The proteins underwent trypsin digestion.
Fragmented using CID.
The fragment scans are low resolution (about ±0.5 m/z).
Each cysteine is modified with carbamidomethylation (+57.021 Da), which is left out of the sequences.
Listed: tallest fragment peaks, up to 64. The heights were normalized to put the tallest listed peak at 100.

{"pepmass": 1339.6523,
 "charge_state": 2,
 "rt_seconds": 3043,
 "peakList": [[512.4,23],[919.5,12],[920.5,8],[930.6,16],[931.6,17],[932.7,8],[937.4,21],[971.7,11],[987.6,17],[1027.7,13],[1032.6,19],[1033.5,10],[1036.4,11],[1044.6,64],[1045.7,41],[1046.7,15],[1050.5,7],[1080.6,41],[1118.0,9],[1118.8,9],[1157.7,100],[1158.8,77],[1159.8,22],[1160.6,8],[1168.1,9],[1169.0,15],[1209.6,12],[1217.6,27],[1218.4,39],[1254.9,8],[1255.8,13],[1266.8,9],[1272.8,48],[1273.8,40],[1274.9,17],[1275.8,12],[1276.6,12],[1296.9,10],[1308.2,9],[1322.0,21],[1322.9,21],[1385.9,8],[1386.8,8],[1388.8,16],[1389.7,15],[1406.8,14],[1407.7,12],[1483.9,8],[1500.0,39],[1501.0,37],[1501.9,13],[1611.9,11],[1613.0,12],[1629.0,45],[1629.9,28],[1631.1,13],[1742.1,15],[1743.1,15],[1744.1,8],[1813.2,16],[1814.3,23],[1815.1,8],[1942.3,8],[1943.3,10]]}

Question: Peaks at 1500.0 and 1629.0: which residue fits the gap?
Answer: Measured gap 129.0 versus residue mass 129.0: a match to glutamate (E).

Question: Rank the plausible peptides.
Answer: EDVTYEEAIENIDIGGPGMLRAASK (very high, 99%)

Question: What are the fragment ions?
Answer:
- 919.5: b8-H2O
- 920.5: b8-H2O iso1
- 930.6: y9
- 937.4: b8
- 971.7: y19++
- 987.6: y10
- 1032.6: b9-H2O
- 1033.5: b9-H2O iso1
- 1036.4: y20++
- 1044.6: y11
- 1045.7: y11 iso1
- 1050.5: b9
- 1157.7: y12
- 1158.8: y12 iso1
- 1168.1: y22++
- 1217.6: y23++
- 1254.9: y13-H2O
- 1255.8: y13-NH3
- 1272.8: y13
- 1273.8: y13 iso1
- 1276.6: b11-NH3
- 1385.9: y14
- 1386.8: y14 iso1
- 1388.8: b12-H2O
- 1406.8: b12
- 1407.7: b12 iso1
- 1500.0: y15
- 1501.0: y15 iso1
- 1611.9: y16-NH3
- 1613.0: y16-NH3 iso1
- 1629.0: y16
- 1629.9: y16 iso1
- 1742.1: y17
- 1743.1: y17 iso1

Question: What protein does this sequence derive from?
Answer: Bifunctional purine biosynthesis protein PurH (purH, P12048), residues 113 to 137.

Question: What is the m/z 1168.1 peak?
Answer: The peak at m/z 1168.1 comes from y22++, that is, the last 22 residues (TYEEAIENIDIGGPGMLRAASK), charge 2+.

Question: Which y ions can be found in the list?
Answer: y9, y10, y11, y12, y13, y14, y15, y16, y17, y19, y20, y22 and y23.

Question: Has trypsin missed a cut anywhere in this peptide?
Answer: The chain stayed uncut after R21, which makes 1.